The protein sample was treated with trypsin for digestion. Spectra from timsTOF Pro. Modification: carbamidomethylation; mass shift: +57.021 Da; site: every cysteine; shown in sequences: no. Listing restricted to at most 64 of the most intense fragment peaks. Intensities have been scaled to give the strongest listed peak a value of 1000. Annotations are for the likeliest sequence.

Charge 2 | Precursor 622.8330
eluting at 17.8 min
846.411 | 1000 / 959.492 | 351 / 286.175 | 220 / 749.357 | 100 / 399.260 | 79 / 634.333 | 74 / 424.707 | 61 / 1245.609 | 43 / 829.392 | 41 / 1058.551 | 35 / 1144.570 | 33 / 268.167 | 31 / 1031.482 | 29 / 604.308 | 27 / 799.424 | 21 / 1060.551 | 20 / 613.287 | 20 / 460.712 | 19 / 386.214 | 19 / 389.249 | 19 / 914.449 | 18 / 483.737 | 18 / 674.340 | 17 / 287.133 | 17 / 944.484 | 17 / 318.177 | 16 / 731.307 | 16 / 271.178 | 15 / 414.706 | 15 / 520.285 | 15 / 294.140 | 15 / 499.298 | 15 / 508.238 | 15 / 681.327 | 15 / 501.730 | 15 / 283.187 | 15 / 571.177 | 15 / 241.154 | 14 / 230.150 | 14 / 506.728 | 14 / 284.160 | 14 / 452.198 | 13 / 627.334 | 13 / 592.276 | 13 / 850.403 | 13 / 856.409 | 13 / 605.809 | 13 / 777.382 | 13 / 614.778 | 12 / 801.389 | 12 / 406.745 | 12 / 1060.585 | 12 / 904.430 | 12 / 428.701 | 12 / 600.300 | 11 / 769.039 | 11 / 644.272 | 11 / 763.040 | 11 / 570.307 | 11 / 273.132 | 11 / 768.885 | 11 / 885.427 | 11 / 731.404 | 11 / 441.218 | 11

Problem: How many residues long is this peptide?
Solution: Number of residues: 11.

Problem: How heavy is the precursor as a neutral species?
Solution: 1243.651 Da, found by subtracting 1.00728 from the m/z and multiplying the difference by 2.

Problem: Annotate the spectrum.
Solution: 389.249 y3 +TIR | 520.285 y4 +M | 634.333 y5 +N | 749.357 y6 +D | 846.411 y7 +P | 959.492 y8 +L | 1058.551 y9 +V | 286.175 b3 +SVV | 399.260 b4 +L | 856.409 b8 | 271.178 y2-NH3 | 829.392 y7-NH3 | 414.706 y7-H2O 2+ | 570.307 y10-H2O 2+ | 268.167 b3-H2O

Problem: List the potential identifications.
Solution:
* SVVLPDNMTIR (0.99)

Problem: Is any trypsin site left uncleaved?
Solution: Zero.

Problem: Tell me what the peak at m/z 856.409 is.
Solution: That's b8 at m/z 856.409, in other words the first 8 residues (SVVLPDNM), charge 1+.

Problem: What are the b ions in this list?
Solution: b3, b4 and b8.

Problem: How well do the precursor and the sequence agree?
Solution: Error in ppm: -6.4 (calculated m/z 622.8370).